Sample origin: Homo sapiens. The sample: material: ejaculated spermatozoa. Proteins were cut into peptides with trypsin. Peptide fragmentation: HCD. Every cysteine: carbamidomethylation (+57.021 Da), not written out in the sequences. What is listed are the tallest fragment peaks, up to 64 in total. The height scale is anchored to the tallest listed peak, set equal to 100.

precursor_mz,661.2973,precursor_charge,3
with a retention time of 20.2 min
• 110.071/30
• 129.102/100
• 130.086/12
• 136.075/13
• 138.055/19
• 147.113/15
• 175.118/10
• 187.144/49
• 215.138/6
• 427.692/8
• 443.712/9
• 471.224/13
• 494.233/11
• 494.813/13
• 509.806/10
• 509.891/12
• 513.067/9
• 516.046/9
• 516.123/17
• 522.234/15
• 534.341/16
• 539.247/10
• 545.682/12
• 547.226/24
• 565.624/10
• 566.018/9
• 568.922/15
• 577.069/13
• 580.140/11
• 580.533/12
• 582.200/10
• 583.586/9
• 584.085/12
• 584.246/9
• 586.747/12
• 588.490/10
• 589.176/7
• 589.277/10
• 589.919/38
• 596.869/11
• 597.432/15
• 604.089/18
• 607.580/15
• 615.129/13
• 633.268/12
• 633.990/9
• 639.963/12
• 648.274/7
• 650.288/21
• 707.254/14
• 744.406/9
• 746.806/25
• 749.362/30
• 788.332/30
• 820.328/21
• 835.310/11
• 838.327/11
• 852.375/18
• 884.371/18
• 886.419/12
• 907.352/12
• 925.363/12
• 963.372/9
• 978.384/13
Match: TLKM(ox)ECSETHVQGSCAK
Chance of being right: 99%
Modifications: oxidation on M4
Intensity explained: 49%
Bonds covered: 9 of 16
Protein match: Leucine-rich repeat-containing protein 37B (LRRC37B, Q96QE4)
Residues: 825-841
Taxon: Homo sapiens
Peak annotations: 110.071 (H immonium) | 129.102 (y1-H2O) | 130.086 (y1-NH3) | 147.113 (y1) | 187.144 (a2) | 215.138 (b2) | 443.712 (y8++) | 494.233 (y9++) | 522.234 (y5) | 589.919 (y15+++) | 633.268 (y6-NH3) | 639.963 (prec-CH4SO+++) | 650.288 (y6) | 746.806 (y13++) | 749.362 (y7) | 788.332 (y14-CH4SO++) | 820.328 (y14++) | 852.375 (y15-CH4SO++) | 884.371 (y15++) | 886.419 (y8) | 978.384 (b8-NH3)